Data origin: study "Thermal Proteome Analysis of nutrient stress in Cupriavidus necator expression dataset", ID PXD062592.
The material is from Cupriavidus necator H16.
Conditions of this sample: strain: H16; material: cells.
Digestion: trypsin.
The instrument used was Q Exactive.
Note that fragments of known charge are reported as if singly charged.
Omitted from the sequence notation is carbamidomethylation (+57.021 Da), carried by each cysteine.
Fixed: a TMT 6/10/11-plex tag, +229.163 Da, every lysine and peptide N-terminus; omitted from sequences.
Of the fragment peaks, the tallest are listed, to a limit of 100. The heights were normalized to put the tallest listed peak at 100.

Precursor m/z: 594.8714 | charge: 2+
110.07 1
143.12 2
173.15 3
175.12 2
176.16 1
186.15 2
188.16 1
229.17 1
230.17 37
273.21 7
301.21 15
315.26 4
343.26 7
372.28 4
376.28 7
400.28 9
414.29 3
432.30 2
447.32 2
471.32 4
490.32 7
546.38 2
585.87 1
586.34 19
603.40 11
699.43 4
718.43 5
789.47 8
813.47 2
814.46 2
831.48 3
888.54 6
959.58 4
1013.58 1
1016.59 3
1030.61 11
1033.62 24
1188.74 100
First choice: AVADINK
Posterior probability: 0.99
Share of listed intensity explained: 75% | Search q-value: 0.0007 | Protein match: Small ribosomal subunit protein uS15 (rpsO, Q0KCT5) | Protein's organism: Cupriavidus necator | Order not shown by the fragments: none
Assigned peaks: y1 376.28, y2 490.32, y3 603.40, y4 718.43, y5 789.47, y6 888.54, b1 301.21, b2 400.28, b3 471.32, b4 586.34, b5 699.43, b6 813.47, a1 273.21, a2 372.28, precursor-18^2 585.87, precursor 1188.74, tag ion 230.17